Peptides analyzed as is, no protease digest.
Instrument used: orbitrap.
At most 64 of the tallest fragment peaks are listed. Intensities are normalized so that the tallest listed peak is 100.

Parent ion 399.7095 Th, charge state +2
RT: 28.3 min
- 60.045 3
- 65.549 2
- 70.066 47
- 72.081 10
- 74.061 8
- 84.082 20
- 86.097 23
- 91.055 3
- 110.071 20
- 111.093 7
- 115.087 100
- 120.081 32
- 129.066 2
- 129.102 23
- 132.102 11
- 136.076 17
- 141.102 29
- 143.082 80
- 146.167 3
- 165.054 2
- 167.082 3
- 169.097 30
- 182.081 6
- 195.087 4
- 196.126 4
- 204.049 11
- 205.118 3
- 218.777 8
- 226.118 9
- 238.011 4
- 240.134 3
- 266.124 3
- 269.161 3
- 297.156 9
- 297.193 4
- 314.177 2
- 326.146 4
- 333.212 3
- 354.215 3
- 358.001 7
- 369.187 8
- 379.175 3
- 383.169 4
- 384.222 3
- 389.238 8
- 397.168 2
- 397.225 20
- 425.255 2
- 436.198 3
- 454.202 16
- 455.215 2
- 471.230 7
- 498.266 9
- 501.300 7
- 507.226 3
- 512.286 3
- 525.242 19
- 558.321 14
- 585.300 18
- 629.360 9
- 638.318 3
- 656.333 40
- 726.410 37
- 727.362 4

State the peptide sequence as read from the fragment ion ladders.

The 2+ precursor ion, m/z 399.7095, has neutral mass 797.404 Da.

From a start of water plus a proton (19.018), the y ions read from the C-terminal end:
y1 132.102: +113.084 = L/I
y 397.225: +265.123 = a gap that fits H + Q (order open)
y 498.266: +101.041 = T
y 585.300: +87.034 = S
y 656.333: +71.033 = A
y 727.362: +71.029 = A
From the last y ion up to MH+: 71.05 = A

The steps fix AAAST[265.123]L, where a mass stands for residues that they leave open. Leu and Ile weigh the same, so both are written L.

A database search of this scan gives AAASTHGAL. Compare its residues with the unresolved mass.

HGA weighs 265.117, for the gap of 265.123.
The whole peptide comes to 797.403 Da, against 797.404 measured.

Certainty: 0.99
Ion assignments:
- 132.102: y1
- 397.225: y4
- 498.266: y5
- 585.300: y6
- 656.333: y7
- 727.362: y8
- 143.082: b2
- 638.318: y7-H2O
- 115.087: a2
- 129.066: internal-GA
- 195.087: internal-HG
- 266.124: internal-HGA
- 326.146: internal-STH
- 383.169: internal-STHG
- 60.045: imm(S)
- 74.061: imm(T)
- 86.097: imm(L/I)
- 110.071: imm(H)